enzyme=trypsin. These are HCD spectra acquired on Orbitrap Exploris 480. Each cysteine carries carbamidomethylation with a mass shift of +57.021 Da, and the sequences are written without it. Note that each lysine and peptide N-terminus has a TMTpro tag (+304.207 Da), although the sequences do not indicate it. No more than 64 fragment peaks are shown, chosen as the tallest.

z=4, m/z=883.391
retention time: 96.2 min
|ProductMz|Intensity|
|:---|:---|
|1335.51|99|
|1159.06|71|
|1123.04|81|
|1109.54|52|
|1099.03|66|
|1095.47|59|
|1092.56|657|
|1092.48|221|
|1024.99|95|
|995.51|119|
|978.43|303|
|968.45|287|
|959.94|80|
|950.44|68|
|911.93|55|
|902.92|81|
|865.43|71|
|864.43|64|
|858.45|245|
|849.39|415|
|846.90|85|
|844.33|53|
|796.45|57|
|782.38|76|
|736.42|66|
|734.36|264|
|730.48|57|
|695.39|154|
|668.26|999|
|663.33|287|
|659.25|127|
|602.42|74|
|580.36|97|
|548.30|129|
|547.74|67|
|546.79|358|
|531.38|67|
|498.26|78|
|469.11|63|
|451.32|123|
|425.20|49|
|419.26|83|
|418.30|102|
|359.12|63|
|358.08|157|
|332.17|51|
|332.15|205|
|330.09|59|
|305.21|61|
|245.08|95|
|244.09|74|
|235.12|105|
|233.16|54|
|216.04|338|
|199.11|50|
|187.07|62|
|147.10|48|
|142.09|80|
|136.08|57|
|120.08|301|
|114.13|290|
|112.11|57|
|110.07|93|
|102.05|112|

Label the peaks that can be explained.
102.05: imm(E)
110.07: imm(H)
120.08: imm(F)
136.08: imm(Y)
187.07: int. DA
216.04: imm(Y(ph))
235.12: int. PH
244.09: int. EN
245.08: int. ED
305.21: whole tag
330.09: int. NY(+79.97)-28
358.08: int. NY(+79.97)
359.12: int. DEN
419.26: b1
451.32: y1
498.26: y5^2
546.79: y6^2
548.30: b2
580.36: y2
663.33: b3
695.39: y3
734.36: b4
782.38: y10^2
846.90: y11^2
849.39: b5
858.45: y4
950.44: a6
959.94: y13-17^2
968.45: y13^2
978.43: b6
995.51: y5
1024.99: y14^2
1092.48: b7
1092.56: y6
1335.51: b8

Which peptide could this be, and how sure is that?
NEDADENY(+79.97)FINEEDENLPHYDEK [almost certain, 99%]

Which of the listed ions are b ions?
b1, b2, b3, b4, b5, b6, b7 and b8.